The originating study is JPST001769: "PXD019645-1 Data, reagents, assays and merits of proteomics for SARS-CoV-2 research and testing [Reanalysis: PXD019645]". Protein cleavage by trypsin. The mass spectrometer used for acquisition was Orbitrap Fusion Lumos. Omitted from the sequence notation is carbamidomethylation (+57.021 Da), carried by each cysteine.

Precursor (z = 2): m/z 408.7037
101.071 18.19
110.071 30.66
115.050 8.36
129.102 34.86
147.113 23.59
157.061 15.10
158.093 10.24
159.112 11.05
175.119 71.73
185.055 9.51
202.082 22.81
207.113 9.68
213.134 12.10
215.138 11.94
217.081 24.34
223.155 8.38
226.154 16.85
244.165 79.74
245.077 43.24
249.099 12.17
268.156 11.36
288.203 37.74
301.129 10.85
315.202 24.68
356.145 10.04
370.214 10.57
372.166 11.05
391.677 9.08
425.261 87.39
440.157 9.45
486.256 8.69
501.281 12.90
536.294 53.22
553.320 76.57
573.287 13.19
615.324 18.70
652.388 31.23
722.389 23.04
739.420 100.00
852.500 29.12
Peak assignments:
147.113 → y1
244.165 → y2
315.202 → y3
501.281 → y4
615.324 → y5
202.082 → b2
129.102 → y1-H2O
226.154 → y2-H2O
185.055 → b2-NH3
Plausible peptides:
#1 SNNWAPK (0.99)
Modified residues: none
Formula: C36H53N11O11
Calculated monoisotopic mass: 815.3926 Da
Explained intensity: 23%
Backbone bonds with an ion: 5 of 6
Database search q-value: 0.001
Precursor neutral mass: 815.393 Da
Stretches of unproven order: S1-N2
Probably mixed in: KDEISVQHIR [z=3] - y1 175.119, y2 288.203, y3 425.261, b4 486.256, y4 553.320, b5 573.287, y5 652.388, y6 739.420, y7 852.500